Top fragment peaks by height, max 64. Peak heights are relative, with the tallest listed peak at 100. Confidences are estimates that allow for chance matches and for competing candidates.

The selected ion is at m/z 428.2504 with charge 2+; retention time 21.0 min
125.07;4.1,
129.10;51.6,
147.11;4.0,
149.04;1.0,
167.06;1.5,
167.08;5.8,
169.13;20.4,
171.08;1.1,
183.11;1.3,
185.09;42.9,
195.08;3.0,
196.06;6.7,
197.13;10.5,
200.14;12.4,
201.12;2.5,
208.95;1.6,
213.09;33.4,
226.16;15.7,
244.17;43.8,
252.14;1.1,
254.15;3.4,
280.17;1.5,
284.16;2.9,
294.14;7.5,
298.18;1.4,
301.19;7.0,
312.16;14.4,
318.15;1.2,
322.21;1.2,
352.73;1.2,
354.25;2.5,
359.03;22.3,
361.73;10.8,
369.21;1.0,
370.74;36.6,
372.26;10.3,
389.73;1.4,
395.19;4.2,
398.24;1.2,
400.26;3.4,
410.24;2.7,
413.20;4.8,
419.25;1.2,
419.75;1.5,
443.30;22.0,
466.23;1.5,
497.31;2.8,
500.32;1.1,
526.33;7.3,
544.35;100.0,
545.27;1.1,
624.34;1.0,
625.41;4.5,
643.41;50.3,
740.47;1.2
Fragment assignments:
* 544.35 = y5
* 129.10 = y1-H2O
* 643.41 = y6
* 244.17 = y2
* 185.09 = a2
* 370.74 = y7²⁺
* 213.09 = b2
* 443.30 = y4
* 169.13 = int(PV-CO)
* 226.16 = y2-H2O
* 312.16 = b3
* 200.14 = int(AK)
* 361.73 = y7-H2O²⁺
* 197.13 = int(PV)
* 372.26 = y3
* 294.14 = b3-H2O
* 526.33 = y5-H2O
* 301.19 = int(TAK)
* 413.20 = b4
* 625.41 = y6-H2O
* 395.19 = b4-H2O
* 147.11 = y1
* 400.26 = int(VTAK)
* 195.08 = b2-H2O
* 284.16 = a3
* 497.31 = int(PVTAK)
* 354.25 = y3-H2O
* 201.12 = int(VT)
* 280.17 = int(PVT-H2O)
* 466.23 = b5-H2O
* 298.18 = int(PVT)
* 183.11 = int(VT-H2O)
* 740.47 = y7
* 322.21 = y6²⁺
* 419.25 = parent-H2O²⁺
* 398.24 = int(TAKP)
* 369.21 = int(PVTA)
Proposed sequence: DPVTAKPK [0.99]
Modified residues: none; Formula: C38H66N10O12; Monoisotopic mass: 854.4862 Da; Neutral mass: 854.486 Da; Order not fixed by the main ion series: none

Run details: The specimen is from Homo sapiens. For these spectra the fragmentation method was HCD.